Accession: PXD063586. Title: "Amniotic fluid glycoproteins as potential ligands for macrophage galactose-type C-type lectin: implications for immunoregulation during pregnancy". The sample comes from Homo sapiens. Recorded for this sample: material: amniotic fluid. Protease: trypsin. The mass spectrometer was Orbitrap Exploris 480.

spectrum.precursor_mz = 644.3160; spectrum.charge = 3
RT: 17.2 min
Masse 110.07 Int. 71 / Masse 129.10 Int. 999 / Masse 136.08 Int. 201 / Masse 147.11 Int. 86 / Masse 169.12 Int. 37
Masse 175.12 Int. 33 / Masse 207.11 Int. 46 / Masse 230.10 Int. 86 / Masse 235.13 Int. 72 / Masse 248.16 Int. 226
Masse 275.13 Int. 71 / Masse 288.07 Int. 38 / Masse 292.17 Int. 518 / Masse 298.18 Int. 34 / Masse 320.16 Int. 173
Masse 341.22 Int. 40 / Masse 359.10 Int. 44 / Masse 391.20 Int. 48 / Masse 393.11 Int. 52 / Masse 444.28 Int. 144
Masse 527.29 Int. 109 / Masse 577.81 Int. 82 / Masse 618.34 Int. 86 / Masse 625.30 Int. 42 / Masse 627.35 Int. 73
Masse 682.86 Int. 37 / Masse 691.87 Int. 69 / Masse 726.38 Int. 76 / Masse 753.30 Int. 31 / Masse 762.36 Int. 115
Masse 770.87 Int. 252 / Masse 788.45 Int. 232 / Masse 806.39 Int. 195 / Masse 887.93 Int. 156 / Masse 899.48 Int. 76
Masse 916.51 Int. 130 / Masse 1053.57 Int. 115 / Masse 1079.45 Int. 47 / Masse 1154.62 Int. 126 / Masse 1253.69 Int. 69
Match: [+57.0215]-VYAKGETNHNIQQESR [weak, 40%]
Assigned peaks:
- immonium H, 110.07
- a1, 129.10
- immonium Y, 136.08
- y1, 175.12
- a2, 292.17
- b2, 320.16
- b3, 391.20
- b13-NH3++, 762.36
- b13++, 770.87
- y15++, 887.93